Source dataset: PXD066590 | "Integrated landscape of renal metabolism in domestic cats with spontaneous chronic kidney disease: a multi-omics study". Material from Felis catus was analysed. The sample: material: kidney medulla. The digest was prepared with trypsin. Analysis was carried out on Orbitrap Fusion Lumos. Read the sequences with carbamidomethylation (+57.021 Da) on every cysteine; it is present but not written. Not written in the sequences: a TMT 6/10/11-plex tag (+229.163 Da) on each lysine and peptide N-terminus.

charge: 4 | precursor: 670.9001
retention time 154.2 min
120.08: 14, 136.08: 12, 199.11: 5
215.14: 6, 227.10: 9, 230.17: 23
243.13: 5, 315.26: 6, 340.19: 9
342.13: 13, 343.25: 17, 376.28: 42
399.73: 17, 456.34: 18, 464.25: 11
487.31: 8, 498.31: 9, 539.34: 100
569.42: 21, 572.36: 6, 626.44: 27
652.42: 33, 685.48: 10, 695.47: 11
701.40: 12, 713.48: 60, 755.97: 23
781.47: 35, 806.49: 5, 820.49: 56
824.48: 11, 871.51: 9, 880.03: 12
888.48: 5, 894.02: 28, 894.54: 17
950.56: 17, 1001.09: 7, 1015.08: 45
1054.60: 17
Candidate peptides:
1. IILGSPEDVKEFLEIYK - 99%
Chemical formula: C118[13C]12H209N22[15N]3O34 | Calculated mass: 2679.5707 Da | Explained intensity: 87% | Bonds covered: 14 of 16 | Protein match: Fructose-1,6-bisphosphatase 1 (FBP1, A0ABI7WF20) | Organism: Felis catus | Measured neutral mass: 2679.571 Da
Assignments:
imm F: 120.08
imm Y: 136.08
int(PE-CO): 199.11
int(LE-CO): 215.14
int(PE): 227.10
tag ion: 230.17
int(LE): 243.13
a1: 315.26
int(PED): 342.13
b1: 343.25
y1: 376.28
b2: 456.34
int(KE): 487.31
y2: 539.34
b3: 569.42
int(DVK): 572.36
b4: 626.44
y3: 652.42
a5: 685.48
b5-H2O: 695.47
int(EDVK): 701.40
b5: 713.48
b10 2+: 755.97
y4: 781.47
b11 2+: 820.49
y10 2+: 871.51
b12 2+: 894.02
b13 2+: 950.56
b14 2+: 1015.08
b8: 1054.60